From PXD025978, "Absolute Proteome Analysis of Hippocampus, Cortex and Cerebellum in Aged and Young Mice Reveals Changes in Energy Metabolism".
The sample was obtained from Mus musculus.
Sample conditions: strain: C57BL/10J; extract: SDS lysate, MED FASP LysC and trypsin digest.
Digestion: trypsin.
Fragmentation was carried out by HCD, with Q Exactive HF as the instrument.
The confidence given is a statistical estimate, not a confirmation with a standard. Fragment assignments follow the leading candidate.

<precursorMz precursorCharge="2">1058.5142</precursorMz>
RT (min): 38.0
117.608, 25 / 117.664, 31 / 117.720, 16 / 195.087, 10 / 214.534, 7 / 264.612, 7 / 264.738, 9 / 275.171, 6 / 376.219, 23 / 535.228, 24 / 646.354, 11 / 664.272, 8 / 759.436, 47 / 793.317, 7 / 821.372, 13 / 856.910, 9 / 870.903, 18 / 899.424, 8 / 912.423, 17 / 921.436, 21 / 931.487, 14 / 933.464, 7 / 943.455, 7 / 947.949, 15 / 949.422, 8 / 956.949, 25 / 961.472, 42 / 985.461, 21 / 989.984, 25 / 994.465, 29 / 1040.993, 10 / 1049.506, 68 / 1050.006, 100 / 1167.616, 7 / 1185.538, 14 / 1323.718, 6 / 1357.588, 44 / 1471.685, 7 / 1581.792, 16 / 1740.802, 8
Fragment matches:
m/z 275.17: y3 +AGK
m/z 376.22: y4 +T
m/z 646.35: y7 +GNV
m/z 759.44: y8 +L
m/z 931.49: y10 +GD
m/z 1167.62: y12 +HV
m/z 1323.72: y13 +R
m/z 1581.79: y15 +EE
m/z 961.47: y19^2
m/z 989.98: y20^2 +G
m/z 195.09: b2 +HG
m/z 535.23: b6
m/z 664.27: b7 +E
m/z 793.32: b8 +E
m/z 949.42: b9 +R
m/z 1185.54: b11 +HV
m/z 1357.59: b13 +GD
m/z 821.37: b16^2 +LGN
m/z 1740.80: b17 +V
m/z 870.90: b17^2
m/z 921.44: b18^2 +T
m/z 956.95: b19^2 +A
m/z 985.46: b20^2 +G
m/z 912.42: b18-H2O^2
m/z 947.95: b19-H2O^2
m/z 1049.51: parent-H2O^2
m/z 1050.01: parent-NH3^2
Candidate: HGGPADEERHVGDLGNVTAGK
Conf.: 99%
Other possibilities: n/a
Mods: none
Calculated monoisotopic mass: 2115.0093 Da
Precursor mass error: +2.1 ppm
Explained intensity: 78%
Backbone bonds with an ion: 14 of 20
Taxon: Mus musculus
Observed mass: 2115.014 Da
Order not shown by the fragments: G3-D6, H10-V11, G12-D13, G15-N16